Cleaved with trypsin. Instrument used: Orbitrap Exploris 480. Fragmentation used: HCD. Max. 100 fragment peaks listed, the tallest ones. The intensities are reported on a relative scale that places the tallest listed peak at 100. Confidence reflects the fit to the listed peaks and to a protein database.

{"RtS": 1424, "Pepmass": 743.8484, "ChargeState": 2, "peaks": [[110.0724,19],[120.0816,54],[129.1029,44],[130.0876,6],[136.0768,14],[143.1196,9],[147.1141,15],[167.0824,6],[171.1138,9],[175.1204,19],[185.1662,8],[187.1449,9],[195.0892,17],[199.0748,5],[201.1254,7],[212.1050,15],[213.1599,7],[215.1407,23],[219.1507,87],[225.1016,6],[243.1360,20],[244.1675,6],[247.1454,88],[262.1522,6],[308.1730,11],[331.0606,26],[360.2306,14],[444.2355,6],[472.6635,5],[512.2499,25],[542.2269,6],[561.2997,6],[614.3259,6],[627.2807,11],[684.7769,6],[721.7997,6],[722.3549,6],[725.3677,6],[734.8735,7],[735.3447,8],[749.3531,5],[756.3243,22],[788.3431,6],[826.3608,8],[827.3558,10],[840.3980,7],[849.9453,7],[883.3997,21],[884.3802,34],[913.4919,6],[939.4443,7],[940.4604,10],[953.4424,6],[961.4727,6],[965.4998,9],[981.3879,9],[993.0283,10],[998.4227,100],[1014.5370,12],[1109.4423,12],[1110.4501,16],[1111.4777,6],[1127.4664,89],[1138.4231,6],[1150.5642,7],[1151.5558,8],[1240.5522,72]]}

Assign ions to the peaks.
175.1204,y1
262.1522,y2
512.2499,y4
627.2807,y5
756.3243,y6
827.3558,y7
884.3802,y8
998.4227,y9
1127.4664,y10
1240.5522,y11
247.1454,b2
360.2306,b3
981.3879,y9-NH3
1110.4501,y10-NH3
219.1507,a2
185.1662,internal VI-CO
213.1599,internal VI
215.1407,internal IE-CO
243.1360,internal IE
120.0816,F immonium
136.0768,Y immonium

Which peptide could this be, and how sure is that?
FVIENGAEN(deam)YSSR
Confidence: 0.99
Next best: none

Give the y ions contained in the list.
y1, y2, y4, y5, y6, y7, y8, y9, y10 and y11.

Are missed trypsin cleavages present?
The peptide contains none.